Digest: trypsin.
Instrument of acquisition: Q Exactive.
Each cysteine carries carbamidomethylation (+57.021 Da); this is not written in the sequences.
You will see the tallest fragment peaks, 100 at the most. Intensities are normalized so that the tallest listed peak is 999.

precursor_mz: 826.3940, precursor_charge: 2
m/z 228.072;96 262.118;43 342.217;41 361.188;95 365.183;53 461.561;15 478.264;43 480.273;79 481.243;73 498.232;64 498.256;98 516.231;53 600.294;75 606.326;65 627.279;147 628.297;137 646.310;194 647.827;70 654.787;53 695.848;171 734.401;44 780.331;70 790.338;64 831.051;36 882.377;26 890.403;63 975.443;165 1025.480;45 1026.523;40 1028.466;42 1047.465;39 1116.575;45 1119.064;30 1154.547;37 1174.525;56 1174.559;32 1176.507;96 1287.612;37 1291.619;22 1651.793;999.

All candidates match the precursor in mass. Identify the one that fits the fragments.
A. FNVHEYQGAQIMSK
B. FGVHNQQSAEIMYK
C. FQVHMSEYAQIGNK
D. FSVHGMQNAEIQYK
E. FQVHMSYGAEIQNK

Option A: FNVHEYQGAQIMSK.

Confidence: 0.99
Assigned peaks:
y3+: 365.183
y4+: 478.264
y5+: 606.326
y7+: 734.401
y10+: 1154.547
y11+: 1291.619
y11++: 646.310
y12++: 695.848
b2+: 262.118
b3+: 361.188
b5+: 627.279
b6+: 790.338
b8+: 975.443
b10+: 1174.525
b11+: 1287.612
b9-H2O+: 1028.466
p+: 1651.793